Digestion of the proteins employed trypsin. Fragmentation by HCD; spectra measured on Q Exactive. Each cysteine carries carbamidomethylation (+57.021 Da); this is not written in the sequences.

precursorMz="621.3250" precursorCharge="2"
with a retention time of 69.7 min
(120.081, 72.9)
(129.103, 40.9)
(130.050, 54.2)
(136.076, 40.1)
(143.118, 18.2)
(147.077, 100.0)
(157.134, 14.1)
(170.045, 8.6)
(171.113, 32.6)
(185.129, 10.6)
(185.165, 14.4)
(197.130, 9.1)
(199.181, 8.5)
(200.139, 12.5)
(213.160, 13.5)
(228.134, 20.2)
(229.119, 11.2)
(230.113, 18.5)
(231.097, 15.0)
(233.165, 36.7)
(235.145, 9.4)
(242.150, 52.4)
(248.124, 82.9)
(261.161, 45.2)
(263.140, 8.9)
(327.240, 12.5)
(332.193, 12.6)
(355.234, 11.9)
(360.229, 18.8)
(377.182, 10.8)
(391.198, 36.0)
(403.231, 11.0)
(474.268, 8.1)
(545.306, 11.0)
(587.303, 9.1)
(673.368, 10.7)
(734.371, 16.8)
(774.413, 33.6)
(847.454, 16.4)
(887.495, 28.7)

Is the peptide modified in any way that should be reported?
No modification to report.

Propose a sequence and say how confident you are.
  FLKESELFTQ: 99%

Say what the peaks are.
147.077,y1 +Q
248.124,y2 +T
261.161,b2 +FL
734.371,b6
847.454,b7 +L
130.050,y1-NH3
230.113,y2-H2O
231.097,y2-NH3
377.182,y3-H2O
233.165,a2
120.081,F immonium

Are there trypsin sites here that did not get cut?
After K3; 1 in total.

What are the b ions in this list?
b2, b6 and b7.